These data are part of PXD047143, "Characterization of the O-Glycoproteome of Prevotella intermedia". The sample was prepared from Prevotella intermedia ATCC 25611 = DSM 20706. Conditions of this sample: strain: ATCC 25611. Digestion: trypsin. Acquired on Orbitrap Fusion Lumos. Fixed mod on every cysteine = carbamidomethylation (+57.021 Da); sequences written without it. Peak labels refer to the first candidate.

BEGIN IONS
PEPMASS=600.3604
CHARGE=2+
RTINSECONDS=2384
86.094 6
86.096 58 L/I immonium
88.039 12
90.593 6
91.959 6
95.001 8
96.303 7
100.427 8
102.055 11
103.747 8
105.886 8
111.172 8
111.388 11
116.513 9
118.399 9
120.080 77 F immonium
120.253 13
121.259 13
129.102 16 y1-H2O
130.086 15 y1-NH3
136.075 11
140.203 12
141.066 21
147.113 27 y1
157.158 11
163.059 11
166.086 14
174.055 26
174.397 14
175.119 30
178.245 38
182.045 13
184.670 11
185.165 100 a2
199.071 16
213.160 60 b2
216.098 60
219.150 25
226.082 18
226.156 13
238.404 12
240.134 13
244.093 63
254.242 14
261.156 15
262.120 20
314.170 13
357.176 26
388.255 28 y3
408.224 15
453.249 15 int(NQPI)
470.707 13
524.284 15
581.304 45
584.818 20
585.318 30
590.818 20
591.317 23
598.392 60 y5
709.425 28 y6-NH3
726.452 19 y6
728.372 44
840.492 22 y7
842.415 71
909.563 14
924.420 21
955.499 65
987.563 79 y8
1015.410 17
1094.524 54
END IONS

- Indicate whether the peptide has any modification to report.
  No reportable modification.

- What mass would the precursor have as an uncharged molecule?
  By the relation M = (m/z − 1.00728) × 2, M is 1198.706 Da.

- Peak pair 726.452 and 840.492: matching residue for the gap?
  The observed gap, 114.040, agrees with the residue mass of asparagine (N), 114.043.

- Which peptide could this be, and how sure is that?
  LVFNQPILQK (confident, 99%)
Probable co-eluting peptide: NELNFGTFTR, 2+, precursor 599.80. Ions: y1 175.119, b2 244.093, b3 357.176, y4 524.284, y5 581.304, y6 728.372, y7 842.415, y8 955.499